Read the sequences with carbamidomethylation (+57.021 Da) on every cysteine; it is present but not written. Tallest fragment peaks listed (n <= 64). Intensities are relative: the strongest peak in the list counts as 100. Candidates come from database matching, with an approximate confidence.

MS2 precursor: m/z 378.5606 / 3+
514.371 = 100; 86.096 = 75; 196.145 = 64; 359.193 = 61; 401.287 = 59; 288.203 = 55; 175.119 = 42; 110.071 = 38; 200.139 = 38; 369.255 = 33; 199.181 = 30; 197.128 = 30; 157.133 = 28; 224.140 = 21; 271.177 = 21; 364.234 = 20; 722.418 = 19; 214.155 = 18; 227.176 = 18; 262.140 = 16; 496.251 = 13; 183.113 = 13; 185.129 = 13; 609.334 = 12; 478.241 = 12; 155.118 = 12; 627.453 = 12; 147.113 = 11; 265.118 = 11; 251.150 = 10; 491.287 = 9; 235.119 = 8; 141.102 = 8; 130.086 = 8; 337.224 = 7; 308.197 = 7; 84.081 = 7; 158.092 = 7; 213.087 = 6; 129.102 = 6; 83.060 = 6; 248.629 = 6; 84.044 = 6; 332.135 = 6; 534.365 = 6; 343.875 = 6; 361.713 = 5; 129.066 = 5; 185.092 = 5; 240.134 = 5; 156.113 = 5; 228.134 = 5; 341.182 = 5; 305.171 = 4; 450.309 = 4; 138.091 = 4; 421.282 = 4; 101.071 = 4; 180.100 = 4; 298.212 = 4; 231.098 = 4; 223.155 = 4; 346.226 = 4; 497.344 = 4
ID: NLALLLHPDK
Confidence: 0.99
Other candidates: n/a
Modified residues: none | Elemental formula: C52H88N14O14 | Bonds covered: 7 of 9 | From protein: DnaJ domain-containing protein (TGME49_315690, A0A125YK84) | Location: 43-52 | Taxon: Toxoplasma gondii | Observed mass: 1132.660 Da
Ions assigned: 147.113 y1, 262.140 y2, 359.193 y3, 180.100 y3(2+), 496.251 y4, 248.629 y4(2+), 609.334 y5, 305.171 y5(2+), 722.418 y6, 361.713 y6(2+), 228.134 b2, 129.102 y1-H2O, 130.086 y1-NH3, 341.182 y3-H2O, 478.241 y4-H2O, 200.139 a2, 271.177 a3, 298.212 int. LAL, 364.234 int. LLH, 84.081 Imm-K-NH3, 86.096 Imm-L/I, 110.071 Imm-H

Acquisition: Taxonomy: Toxoplasma gondii ME49. Bead-bound proteins boiled in reducing buffer, partly separated on 12% Bis-Tris gel, Coomassie-stained, excised, reduced, alkylated, trypsin-digested in gel; 2 h C18 nanoLC on Orbitrap Eclipse, data-dependent HCD MS2. Digestion protease: trypsin. The experiment used Orbitrap Eclipse as its mass spectrometer.